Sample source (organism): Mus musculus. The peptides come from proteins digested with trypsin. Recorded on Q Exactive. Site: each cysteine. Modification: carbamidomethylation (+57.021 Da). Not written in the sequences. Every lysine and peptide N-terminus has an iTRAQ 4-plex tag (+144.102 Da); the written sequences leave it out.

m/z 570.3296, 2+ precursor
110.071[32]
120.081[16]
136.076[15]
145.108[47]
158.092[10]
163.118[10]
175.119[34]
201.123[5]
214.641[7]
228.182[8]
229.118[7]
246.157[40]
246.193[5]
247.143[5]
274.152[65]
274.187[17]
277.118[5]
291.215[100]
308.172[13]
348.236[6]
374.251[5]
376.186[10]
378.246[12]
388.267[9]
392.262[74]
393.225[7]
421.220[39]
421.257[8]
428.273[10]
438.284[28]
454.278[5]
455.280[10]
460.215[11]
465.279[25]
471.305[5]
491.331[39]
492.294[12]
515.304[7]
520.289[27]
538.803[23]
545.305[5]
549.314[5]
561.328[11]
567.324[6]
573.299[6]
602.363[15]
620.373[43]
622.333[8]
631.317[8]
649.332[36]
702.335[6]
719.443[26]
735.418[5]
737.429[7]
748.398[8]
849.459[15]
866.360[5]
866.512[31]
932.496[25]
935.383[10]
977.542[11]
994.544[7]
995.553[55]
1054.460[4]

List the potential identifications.
EFLDVTK
Certainty: 95%

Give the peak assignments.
{"291.215": "y_1", "392.262": "y_2", "491.331": "y_3", "719.443": "y_5", "866.512": "y_6", "274.152": "b_1", "421.220": "b_2", "649.332": "b_4", "748.398": "b_5", "274.187": "y_1-NH3", "374.251": "y_2-H2O", "631.317": "b_4-H2O", "246.157": "a_1", "393.225": "a_2", "561.328": "prec-H2O++", "201.123": "int(VT)", "229.118": "int(LD)", "376.186": "int(FLD)", "120.081": "Imm-F", "145.108": "cleaved tag"}

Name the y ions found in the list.
y1, y2, y3, y5 and y6.

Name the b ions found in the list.
b1, b2, b4 and b5.

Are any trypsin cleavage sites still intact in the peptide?
No, none.

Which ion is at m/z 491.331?
Ion: y_3. m/z: 491.331. Corresponds to the last 3 residues (VTK), charge 1+.